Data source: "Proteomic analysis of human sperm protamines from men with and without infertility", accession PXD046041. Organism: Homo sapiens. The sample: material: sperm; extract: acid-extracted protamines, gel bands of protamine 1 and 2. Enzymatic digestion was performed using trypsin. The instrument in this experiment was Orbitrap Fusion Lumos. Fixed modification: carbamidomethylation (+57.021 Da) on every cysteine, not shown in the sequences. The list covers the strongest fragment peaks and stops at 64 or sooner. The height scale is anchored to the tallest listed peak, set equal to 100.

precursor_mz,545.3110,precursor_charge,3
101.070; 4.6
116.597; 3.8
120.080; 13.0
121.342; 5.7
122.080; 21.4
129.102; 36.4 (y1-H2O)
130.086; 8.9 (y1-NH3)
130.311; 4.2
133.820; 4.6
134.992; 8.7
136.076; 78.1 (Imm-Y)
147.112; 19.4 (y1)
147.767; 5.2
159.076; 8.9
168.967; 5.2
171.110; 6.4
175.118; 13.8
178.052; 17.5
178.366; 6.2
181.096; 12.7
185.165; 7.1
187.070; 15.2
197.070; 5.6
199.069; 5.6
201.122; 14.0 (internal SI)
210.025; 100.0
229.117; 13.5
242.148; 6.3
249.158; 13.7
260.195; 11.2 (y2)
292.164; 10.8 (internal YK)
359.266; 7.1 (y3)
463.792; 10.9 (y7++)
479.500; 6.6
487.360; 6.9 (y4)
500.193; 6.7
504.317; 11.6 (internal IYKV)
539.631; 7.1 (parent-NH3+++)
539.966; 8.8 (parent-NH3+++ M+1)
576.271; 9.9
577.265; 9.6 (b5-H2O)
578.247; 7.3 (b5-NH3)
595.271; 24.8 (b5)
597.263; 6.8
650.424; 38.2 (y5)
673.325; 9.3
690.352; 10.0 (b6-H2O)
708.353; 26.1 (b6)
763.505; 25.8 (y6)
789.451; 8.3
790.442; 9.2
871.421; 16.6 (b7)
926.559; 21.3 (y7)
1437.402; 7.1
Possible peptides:
  KESYSIYIYKVLK (0.99)
Mods: none
Calculated monoisotopic mass: 1632.9127 Da
Precursor mass error: -0.9 ppm
Bonds covered: 8 of 12
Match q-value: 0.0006
Species: Homo sapiens
Order taken from the database: K1-S5